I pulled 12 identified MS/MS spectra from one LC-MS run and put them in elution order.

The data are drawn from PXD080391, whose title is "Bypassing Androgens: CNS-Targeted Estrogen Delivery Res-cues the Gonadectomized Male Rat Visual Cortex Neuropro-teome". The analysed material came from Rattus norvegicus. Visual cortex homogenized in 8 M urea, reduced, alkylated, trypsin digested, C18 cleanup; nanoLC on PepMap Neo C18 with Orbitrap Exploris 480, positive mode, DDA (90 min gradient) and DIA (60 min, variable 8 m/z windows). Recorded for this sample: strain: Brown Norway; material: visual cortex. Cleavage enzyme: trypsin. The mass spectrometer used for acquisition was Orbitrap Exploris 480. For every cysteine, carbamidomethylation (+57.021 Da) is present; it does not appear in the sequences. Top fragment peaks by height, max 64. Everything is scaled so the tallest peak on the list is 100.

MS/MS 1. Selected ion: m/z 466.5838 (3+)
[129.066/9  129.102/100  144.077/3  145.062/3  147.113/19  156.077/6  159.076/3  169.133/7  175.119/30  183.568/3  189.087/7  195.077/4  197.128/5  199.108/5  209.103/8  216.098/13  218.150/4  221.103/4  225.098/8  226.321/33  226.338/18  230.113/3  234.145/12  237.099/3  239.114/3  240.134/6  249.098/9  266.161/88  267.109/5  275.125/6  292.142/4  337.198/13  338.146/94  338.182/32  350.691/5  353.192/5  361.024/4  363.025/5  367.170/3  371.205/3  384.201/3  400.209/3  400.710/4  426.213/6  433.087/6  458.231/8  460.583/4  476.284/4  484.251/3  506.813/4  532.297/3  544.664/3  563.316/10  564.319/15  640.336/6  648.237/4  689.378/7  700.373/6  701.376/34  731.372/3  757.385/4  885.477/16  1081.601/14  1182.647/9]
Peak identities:
- y1 +K, 147.113
- y2 +S, 234.145
- y3 +H, 371.205
- y6 +EKE, 757.385
- y7 +K, 885.477
- y9 +PV, 1081.601
- y10 +T, 1182.647
- b2 +TN, 216.098
- y1-H2O, 129.102
- y3-H2O, 353.192
- y9-H2O++, 532.297
- y11-NH3++, 640.336
- parent-H2O+++, 460.583
Candidate peptides:
1. TNTPVKEKEHSK - strong, 90%
Protein match: Splicing regulatory glutamine/lysine-rich protein 1 (Srek1, Q9JKL7)
Order not fixed by the main ion series: T1-N2, P4-V5, E7-E9
Another precursor seems to contribute: TQHSTLSR (2+), giving y1 175.119, b2 230.113, b3 367.170, y4 476.284, y5 563.316, y6 700.373

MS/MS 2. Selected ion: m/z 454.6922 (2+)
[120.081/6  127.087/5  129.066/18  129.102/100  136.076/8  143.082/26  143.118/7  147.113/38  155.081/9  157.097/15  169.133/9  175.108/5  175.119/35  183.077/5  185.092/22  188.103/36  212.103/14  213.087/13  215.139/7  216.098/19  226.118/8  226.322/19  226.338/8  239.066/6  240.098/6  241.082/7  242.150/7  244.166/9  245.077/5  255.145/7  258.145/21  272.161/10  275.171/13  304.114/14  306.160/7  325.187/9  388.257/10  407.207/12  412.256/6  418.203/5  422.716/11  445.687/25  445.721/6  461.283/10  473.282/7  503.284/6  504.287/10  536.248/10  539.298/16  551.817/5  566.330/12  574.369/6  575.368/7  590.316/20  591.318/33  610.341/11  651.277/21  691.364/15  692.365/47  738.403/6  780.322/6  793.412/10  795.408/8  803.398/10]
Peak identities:
- y1 +R, 175.119
- y2 +M, 306.160
- y3 +T, 407.207
- y4 +E, 536.248
- y5 +D, 651.277
- y6 +E, 780.322
- b2-H2O, 240.098
- b2-NH3, 241.082
- parent-H2O++, 445.687
Candidate peptides:
1. QEDETMR - strong, 90%
Order not fixed by the main ion series: none
Another precursor seems to contribute: NTTSDLQK (2+), giving y1 147.113, b2 216.098, y2 275.171, y3 388.257, y4 503.284, y5 590.316, y6 691.364

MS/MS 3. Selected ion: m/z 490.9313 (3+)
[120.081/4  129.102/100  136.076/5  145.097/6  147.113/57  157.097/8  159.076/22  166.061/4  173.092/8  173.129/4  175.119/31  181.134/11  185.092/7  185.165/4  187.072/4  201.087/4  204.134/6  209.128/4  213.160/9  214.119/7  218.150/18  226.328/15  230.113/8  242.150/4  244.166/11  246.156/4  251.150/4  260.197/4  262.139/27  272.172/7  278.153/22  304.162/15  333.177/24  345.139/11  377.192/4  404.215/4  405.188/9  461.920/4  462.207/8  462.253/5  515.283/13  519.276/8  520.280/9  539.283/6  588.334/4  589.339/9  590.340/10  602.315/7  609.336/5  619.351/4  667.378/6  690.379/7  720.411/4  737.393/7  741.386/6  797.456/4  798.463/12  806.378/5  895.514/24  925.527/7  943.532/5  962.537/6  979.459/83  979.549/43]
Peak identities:
- y1 +K, 147.113
- y2 +A, 218.150
- y5 +PAE, 515.283
- y6 +S, 602.315
- y13+++, 461.920
- b2 +SP, 185.092
- y1-H2O, 129.102
- a2, 157.097
- y13+++ iso1, 462.253
Candidate peptides:
1. SPVKEEAKSPAEAK - strong, 90%
Protein match: Neurofilament heavy polypeptide (Nefh, P16884)
Order not fixed by the main ion series: V3-K8, P10-E12

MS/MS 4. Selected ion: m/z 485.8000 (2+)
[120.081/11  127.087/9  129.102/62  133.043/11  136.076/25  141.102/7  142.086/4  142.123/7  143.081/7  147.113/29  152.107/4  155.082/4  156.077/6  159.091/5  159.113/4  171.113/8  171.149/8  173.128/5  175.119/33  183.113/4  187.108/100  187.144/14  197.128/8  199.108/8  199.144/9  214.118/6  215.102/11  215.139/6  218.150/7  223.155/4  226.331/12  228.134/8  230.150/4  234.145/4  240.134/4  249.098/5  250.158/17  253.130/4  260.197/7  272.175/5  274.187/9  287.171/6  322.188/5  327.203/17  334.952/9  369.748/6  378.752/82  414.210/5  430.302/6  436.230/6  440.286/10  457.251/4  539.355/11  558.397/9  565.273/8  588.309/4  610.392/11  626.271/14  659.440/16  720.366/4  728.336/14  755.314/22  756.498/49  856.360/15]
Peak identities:
- y1 +K, 147.113
- y2 +A, 218.150
- y4 +LV, 430.302
- y5 +K, 558.397
- y6 +T, 659.440
- y7 +P, 756.498
- y7++, 378.752
- b2 +DV, 215.102
- y1-H2O, 129.102
- y7-H2O++, 369.748
- a2, 187.108
- int(PTK), 327.203
- int(PTKL), 440.286
- int(PTKLV), 539.355
- int(PTKLVA), 610.392
Candidate peptides:
1. DVPTKLVAK - very strong, 99%
Order not fixed by the main ion series: D1-V2, L6-V7

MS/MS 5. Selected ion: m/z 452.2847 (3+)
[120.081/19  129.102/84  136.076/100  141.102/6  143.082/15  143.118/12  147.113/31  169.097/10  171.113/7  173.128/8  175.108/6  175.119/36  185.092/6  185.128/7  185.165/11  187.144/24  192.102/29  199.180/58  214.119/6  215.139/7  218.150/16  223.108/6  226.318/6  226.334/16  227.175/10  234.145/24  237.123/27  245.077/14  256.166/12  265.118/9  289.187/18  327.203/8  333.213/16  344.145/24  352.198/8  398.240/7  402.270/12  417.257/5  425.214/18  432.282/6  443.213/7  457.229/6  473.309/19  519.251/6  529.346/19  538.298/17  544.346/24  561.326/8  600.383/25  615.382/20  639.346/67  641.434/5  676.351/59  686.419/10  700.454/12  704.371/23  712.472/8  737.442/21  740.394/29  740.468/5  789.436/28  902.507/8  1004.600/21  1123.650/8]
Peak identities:
- y1 +K, 147.113
- y2 +A, 218.150
- y3 +A, 289.187
- y4 +L, 402.270
- y5 +A, 473.309
- y6 +A, 544.346
- y7 +A, 615.382
- y8 +A, 686.419
- b7, 740.468
- y1-H2O, 129.102
- a7, 712.472
Candidate peptides:
1. VKKLEAAAAALAAK - strong, 90%
Order not fixed by the main ion series: V1-A6

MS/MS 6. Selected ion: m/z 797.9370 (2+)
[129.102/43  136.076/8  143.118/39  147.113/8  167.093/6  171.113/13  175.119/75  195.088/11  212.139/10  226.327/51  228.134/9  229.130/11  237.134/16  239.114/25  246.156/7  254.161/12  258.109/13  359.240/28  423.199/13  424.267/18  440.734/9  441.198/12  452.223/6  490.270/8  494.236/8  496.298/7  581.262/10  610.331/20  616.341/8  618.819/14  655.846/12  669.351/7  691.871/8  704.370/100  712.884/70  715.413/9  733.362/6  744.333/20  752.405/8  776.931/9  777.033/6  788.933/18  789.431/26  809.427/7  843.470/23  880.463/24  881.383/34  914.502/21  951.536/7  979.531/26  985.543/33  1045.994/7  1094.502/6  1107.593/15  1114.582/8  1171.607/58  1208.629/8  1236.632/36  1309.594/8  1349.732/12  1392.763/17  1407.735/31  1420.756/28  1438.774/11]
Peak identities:
- y1 +R, 175.119
- y2 +A, 246.156
- y3 +L, 359.240
- y5 +QE, 616.341
- y6 +V, 715.413
- y8 +GA, 843.470
- y9 +A, 914.502
- y10 +A, 985.543
- y11 +E, 1114.582
- y12 +G, 1171.607
- y14++ +PR, 712.884
- b2 +AV, 171.113
- b4 +PR, 424.267
- b6 +GE, 610.331
- b8 +AA, 752.405
- b9 +G, 809.427
- b10 +A, 880.463
- b10++, 440.734
- b11 +V, 979.531
- b11++, 490.270
- b12 +Q, 1107.593
- b13 +E, 1236.632
- b13++, 618.819
- b15 +LA, 1420.756
- y2-NH3, 229.130
- y13-NH3++, 655.846
- y14-NH3, 1407.735
- y14-NH3++, 704.370
- a2, 143.118
- a11, 951.536
- a15, 1392.763
- parent-H2O++, 788.933
- parent-NH3++, 789.431
- int(VQ), 228.134
- int(PR), 254.161
- int(QE), 258.109
Candidate peptides:
1. AVPRGEAAGAVQELAR - very strong, 99%
Protein match: ProSAAS (Pcsk1n, Q9QXU9)
Order not fixed by the main ion series: A1-V2, P3-R4
Another precursor seems to contribute: THM[Oxidation]QDLKDVTNNVHYENYR (3+), giving b2 239.114, y3 452.223, y5 744.333, y8 1094.502, y10 1309.594

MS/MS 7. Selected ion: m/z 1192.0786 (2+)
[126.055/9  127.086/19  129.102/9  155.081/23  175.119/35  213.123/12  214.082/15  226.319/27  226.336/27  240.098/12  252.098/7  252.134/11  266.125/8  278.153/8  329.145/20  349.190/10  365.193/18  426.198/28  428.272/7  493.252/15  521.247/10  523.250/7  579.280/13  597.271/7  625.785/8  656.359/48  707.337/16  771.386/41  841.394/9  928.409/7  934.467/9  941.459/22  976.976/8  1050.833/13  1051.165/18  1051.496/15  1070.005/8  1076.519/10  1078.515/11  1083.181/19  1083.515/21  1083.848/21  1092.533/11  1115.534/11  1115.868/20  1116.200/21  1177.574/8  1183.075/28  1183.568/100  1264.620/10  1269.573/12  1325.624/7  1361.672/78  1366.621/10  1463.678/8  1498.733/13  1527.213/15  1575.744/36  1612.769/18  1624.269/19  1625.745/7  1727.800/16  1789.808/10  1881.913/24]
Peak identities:
- y1 +R, 175.119
- y3 +PR, 428.272
- y5 +NN, 656.359
- y6 +D, 771.386
- y19++, 1078.515
- b3 +NLH, 365.193
- b4 +Q, 493.252
- b7 +SNF, 841.394
- b15, 1612.769
- b16 +D, 1727.800
- y12-NH3, 1325.624
- y19-NH3++, 1070.005
- parent-H2O++, 1183.075
- parent-NH3++, 1183.568
Candidate peptides:
1. NLHQSNFSLSGAQIDDNNPRR - strong, 90%
Protein match: Dihydropyrimidinase-related protein 1 (Crmp1, Q62950)
Order not fixed by the main ion series: N1-L2, S5-F7, S8-D15, P19-R20
Another precursor seems to contribute: SSGPPPPSGSSGSEAAAGAAAPASQHPATGTGAVQTEAMK (3+), giving y2 278.153, b4 329.145, y3 349.190, b5 426.198, b6 523.250, y5 579.280, b8 707.337, y9 934.467, y11 1092.533, y13 1264.620, y14 1361.672, y15 1498.733, y19 1881.913

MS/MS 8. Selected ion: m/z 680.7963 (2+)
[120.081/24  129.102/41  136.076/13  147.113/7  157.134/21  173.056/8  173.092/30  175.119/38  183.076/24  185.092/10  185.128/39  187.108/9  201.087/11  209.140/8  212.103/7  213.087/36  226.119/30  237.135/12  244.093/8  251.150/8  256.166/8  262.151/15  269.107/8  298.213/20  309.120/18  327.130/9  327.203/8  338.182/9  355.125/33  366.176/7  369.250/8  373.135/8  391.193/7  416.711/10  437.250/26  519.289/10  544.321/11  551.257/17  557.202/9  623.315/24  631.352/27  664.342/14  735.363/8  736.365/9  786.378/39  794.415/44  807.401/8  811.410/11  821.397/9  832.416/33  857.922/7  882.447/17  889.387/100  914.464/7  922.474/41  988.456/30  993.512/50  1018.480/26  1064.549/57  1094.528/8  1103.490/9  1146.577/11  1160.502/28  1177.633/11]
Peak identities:
- y1 +R, 175.119
- y2 +Y, 338.182
- y6, 889.387
- y7 +V, 988.456
- y8 +D, 1103.490
- b3 +EQD, 373.135
- b3-H2O, 355.125
- imm. Y, 136.076
Candidate peptides:
1. EQDVYICDYR - very strong, 99%
Protein match: Histone-lysine N-methyltransferase ASH1L (Ash1l, A0A8I6A1E5)
Order not fixed by the main ion series: E1-Q2, Y5-D8
Another precursor seems to contribute: GGAEVHIFAPDVPQMHVIDHTKGEPSEKESR (5+), giving y2 262.151, y3 391.193, y4 519.289, b6 551.257, b7 664.342, y6 735.363, b8 811.410, y7 832.416, b9 882.447, y9 1018.480, b11 1094.528, y10 1146.577

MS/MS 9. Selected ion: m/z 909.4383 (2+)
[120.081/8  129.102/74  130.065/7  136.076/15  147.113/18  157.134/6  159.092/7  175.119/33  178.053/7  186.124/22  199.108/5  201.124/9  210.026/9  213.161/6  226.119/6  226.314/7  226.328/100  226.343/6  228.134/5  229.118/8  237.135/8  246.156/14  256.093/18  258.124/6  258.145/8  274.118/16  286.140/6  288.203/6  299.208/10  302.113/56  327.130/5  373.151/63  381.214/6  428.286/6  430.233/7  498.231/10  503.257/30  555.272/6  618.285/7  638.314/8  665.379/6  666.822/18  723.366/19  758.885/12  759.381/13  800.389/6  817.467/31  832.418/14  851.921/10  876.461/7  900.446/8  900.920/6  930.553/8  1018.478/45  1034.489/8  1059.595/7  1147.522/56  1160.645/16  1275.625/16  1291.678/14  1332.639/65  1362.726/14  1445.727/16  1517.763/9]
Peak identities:
- y1 +R, 175.119
- y2 +A, 246.156
- y4 +QE, 503.257
- y5 +D, 618.285
- y7 +TL, 832.418
- y9 +GE, 1018.478
- y10 +E, 1147.522
- y11 +K, 1275.625
- y11++, 638.314
- y12 +G, 1332.639
- y12++, 666.822
- y13 +L, 1445.727
- y13++, 723.366
- y14++ +A, 758.885
- y15++ +W, 851.921
- b2 +DW, 302.113
- b3 +A, 373.151
- b7, 800.389
- a2, 274.118
- parent-NH3++, 900.920
- int(GK), 186.124
- int(LD-CO), 201.124
- int(LD), 229.118
- int(WA), 258.124
- int(KE), 258.145
- int(LGK), 299.208
- imm. W, 159.092
- y14++ iso1, 759.381
Candidate peptides:
1. DWALGKEGETLDQEAR - very strong, 99%
Order not fixed by the main ion series: G8-E9, T10-L11, Q13-E14

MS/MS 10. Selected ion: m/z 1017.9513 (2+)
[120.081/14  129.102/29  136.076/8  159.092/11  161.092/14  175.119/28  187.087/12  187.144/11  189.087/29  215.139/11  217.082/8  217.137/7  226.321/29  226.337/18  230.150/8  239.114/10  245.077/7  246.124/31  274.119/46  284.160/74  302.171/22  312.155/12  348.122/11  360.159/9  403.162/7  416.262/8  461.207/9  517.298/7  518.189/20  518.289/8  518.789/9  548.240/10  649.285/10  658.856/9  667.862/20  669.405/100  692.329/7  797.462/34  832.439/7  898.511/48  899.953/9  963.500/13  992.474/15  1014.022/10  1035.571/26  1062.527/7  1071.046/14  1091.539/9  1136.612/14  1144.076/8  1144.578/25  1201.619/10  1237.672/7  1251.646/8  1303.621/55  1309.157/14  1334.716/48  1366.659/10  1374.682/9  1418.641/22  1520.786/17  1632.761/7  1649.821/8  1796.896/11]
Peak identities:
- y4, 517.298
- y7 +SLD, 832.439
- y8 +C, 992.474
- y9 +V, 1091.539
- y11 +PD, 1303.621
- y12 +D, 1418.641
- b2 +SW, 274.119
- b3 +E, 403.162
- b4 +D, 518.189
- y1-H2O, 129.102
- a2, 246.124
- int(VDP), 312.155
- imm. W, 159.092
Candidate peptides:
1. SWEDVDPDVCSLDEQLK - very strong, 99%
Order not fixed by the main ion series: S1-W2, P7-D8, S11-D13, E14-K17
Another precursor seems to contribute: STLMDTLFNTKFEGEPTTHTQPGVQLR (3+), giving y1 175.119, b2 189.087, b3 302.171, y3 416.262, b5 548.240, b6 649.285, y6 669.405, y7 797.462, y8 898.511, y9 1035.571, y10 1136.612, y11 1237.672, y12 1334.716, y14 1520.786, y15 1649.821, y16 1796.896

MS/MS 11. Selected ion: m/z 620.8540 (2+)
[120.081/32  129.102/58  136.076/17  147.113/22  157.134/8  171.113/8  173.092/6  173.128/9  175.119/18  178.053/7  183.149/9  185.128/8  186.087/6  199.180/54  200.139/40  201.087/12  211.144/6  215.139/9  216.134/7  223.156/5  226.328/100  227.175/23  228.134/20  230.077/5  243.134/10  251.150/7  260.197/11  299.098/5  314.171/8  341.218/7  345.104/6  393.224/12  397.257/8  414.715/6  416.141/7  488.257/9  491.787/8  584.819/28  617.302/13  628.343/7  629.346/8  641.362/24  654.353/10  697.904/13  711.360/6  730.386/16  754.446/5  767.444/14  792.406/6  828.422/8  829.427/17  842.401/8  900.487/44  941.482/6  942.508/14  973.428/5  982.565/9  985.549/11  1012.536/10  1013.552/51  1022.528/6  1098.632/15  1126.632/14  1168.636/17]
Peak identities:
- y1 +R, 175.119
- y5, 488.257
- y6 +E, 617.302
- y7 +L, 730.386
- y9 +GL, 900.487
- b2 +NL, 228.134
- b3 +L, 341.218
- a2, 200.139
Candidate peptides:
1. NLLGLLEAAGNR - very strong, 99%
Protein match: Gastrin-releasing peptide (Grp, P24393)
Order not fixed by the main ion series: N1-L2, G4-L5, A8-N11
Another precursor seems to contribute: LIANDDMAELLLGESKLEQHLK (4+), giving y1 147.113, b2 227.175, y2 260.197, y3 397.257, y5 654.353, y6 767.444, b9 973.428, y8 982.565, y10 1168.636

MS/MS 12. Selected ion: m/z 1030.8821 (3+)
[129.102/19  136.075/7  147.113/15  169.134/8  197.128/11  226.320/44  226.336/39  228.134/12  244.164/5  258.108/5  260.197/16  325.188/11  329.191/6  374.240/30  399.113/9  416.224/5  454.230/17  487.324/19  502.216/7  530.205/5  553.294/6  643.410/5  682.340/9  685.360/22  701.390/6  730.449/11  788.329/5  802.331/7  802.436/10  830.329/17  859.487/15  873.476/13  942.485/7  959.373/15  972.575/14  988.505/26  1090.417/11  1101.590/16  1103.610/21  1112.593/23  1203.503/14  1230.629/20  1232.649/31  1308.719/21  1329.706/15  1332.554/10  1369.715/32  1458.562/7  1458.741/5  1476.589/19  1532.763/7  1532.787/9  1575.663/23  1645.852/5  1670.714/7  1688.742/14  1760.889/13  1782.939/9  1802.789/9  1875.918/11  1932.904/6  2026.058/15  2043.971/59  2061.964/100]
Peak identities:
- y3 +GPR, 329.191
- y4 +S, 416.224
- y7 +TAL, 701.390
- y8 +T, 802.436
- y9 +A, 873.476
- y10 +D, 988.505
- y11 +I, 1101.590
- y12 +E, 1230.629
- y13 +V, 1329.706
- y14 +E, 1458.741
- y17 +PVQ, 1782.939
- b8, 685.360
- b10 +KE, 942.485
- b12 +AV, 1112.593
- b14 +PV, 1308.719
- int(PVQ), 325.188
- int(PVQE), 454.230
- int(PVQEV), 553.294
- int(PVQEVE), 682.340
Candidate peptides:
1. AVAAATAEKEAVPVPVQEVEIDATTALSGPR - strong, 90%
Order not fixed by the main ion series: A1-E8, K9-E10, A11-V12, P13-V14, P15-Q17, T25-L27, G29-R31